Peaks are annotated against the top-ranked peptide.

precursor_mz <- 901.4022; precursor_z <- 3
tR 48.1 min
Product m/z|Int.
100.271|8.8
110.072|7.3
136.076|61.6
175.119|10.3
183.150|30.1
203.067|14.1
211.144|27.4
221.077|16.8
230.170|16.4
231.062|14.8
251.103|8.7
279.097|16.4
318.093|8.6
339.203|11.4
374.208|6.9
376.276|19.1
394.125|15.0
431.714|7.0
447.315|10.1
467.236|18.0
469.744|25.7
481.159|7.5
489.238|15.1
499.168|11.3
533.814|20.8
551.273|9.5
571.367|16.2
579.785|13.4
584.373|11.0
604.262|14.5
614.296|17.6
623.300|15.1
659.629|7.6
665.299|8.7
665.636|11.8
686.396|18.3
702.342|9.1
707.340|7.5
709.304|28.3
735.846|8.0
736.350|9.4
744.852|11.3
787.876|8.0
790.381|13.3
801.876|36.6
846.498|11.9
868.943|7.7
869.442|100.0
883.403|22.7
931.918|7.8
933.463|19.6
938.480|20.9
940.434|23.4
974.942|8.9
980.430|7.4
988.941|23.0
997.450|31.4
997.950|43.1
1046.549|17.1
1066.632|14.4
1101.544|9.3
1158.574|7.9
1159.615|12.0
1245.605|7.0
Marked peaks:
- 221.077: y2
- 499.168: y4
- 709.304: y6
- 571.367: b3
- 686.396: b4
- 938.480: b6
- 469.744: b6^2
- 1101.544: b7
- 551.273: b7^2
- 1158.574: b8
- 579.785: b8^2
- 1245.605: b9
- 623.300: b9^2
- 744.852: b11^2
- 801.876: b12^2
- 883.403: b13^2
- 940.434: b14^2
- 997.450: b15^2
- 203.067: y2-18
- 318.093: y3-18
- 481.159: y4-18
- 614.296: b9-18^2
- 707.340: b10-18^2
- 735.846: b11-18^2
- 931.918: b14-17^2
- 988.941: b15-17^2
- 183.150: internal PL-28
- 211.144: internal PL
- 231.062: internal DD
- 251.103: internal DY-28
- 279.097: internal DY
- 374.208: internal PLY
- 394.125: internal YDD
- 489.238: internal PLYD
- 604.262: internal PLYDD
- 110.072: immonium H
- 136.076: immonium Y
- 230.170: cleaved tag
- 736.350: b11-18^2 M+1
- 997.950: b15^2 M+1
Peptide matches: {"[TMT6plex]-LLDDHDYGSWGNYNNPLYDDS": "secure"}
Molecular formula: C117[13C]4H165N28[15N]O42; Theoretical neutral mass: 2701.1771 Da; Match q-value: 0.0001; Source protein: Prostate androgen-regulated mucin-like protein 1 homolog (Parm1, Q6P9X9); Species: Rattus norvegicus; Measured neutral mass: 2701.185 Da; Residues the ladder does not order: L1-D3, H5-D6, W10-G11, P16-L17, Y18-D19, D20-S21

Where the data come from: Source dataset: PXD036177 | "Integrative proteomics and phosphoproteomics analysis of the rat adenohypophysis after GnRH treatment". The analysed material came from Rattus norvegicus. Conditions of this sample: material: adenohypophysis; multiplexed conditions: negative control and GnRH (gonadorelin) treated. The protease used was trypsin. Precursors were fragmented using HCD; instrument: Q Exactive HF.